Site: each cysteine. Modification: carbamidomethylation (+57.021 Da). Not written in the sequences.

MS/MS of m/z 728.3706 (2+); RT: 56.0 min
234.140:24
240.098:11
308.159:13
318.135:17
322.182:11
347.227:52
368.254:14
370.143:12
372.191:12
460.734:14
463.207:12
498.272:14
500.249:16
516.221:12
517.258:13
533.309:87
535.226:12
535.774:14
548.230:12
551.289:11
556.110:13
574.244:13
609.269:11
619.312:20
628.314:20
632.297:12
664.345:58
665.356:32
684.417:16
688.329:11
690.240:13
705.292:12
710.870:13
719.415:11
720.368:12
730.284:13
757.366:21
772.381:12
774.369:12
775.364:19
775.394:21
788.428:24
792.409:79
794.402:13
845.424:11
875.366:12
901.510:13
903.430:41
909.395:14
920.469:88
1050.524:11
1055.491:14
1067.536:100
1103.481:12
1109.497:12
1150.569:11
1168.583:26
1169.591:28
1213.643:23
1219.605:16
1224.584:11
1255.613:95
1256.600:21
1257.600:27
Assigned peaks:
mz,ion
347.227,y3
533.309,y4
664.345,y5
792.409,y6
920.469,y7
460.734,y7²⁺
1067.536,y8
1168.583,y9
1255.613,y10
628.314,y10²⁺
1109.497,b9
903.430,y7-NH3
1150.569,y9-H2O
619.312,y10-H2O²⁺
774.369,b7-H2O
775.364,b7-NH3
574.244,int(QQMW)
1169.591,y9+i
Top candidate: SLSTFQQMWISK
Chance of being right: 0.99
Formula: C66H102N16O19S
Mass error: +2.7 ppm
Intensity explained: 53%
Cleavages seen: 8 of 11
Precursor neutral mass: 1454.727 Da

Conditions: Species: Homo sapiens. Sample details: strain: FreeStyle 293-F; material: cells; treatment: glucagon (1-29); dose: 1 µM; time: 10 min. Protein digestion was performed with trypsin.